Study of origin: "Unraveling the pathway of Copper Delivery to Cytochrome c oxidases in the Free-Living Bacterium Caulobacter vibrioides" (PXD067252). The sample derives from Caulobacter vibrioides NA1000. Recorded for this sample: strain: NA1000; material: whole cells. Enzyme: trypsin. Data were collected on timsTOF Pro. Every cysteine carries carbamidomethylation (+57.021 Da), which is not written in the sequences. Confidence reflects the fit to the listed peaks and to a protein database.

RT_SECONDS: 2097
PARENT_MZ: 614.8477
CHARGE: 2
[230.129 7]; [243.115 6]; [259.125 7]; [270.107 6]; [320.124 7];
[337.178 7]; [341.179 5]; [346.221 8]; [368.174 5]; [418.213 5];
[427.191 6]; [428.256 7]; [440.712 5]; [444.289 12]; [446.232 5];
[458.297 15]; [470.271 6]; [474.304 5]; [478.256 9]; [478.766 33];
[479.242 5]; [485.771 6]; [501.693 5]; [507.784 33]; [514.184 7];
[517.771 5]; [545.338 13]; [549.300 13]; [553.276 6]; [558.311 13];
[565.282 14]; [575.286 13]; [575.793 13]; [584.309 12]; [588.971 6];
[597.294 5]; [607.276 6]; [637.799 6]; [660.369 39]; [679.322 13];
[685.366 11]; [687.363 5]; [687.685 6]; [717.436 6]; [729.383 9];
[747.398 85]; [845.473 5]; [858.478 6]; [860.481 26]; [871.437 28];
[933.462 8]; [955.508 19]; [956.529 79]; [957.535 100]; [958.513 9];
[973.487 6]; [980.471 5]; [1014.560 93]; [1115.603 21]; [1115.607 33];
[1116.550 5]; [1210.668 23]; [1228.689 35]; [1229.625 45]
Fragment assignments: 444.289 = y4; 545.338 = y5; 660.369 = y6; 747.398 = y7; 860.481 = y8; 957.535 = y9; 1014.560 = y10; 507.784 = y10^2; 1115.607 = y11; 558.311 = y11^2; 955.508 = b10; 729.383 = y7-H2O; 470.271 = y9-H2O^2; 549.300 = y11-H2O^2; 1228.689 = precursor
Possible identities:
1. ITGPLSDTVAVR, 0.99
Elemental formula: C53H93N15O18
Precursor error: -1.2 ppm
Share of listed intensity explained: 50%
Backbone bonds with an ion: 9 of 11
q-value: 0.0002
Protein: TonB-dependent receptor (CCNA_01042, A0A0H3C705)
Position in protein: 186-197
Taxon: Caulobacter vibrioides
Precursor neutral mass: 1227.681 Da
Cleavage: one end was not made by the enzyme
Residues whose order the peaks leave open: V9-A10, V11-R12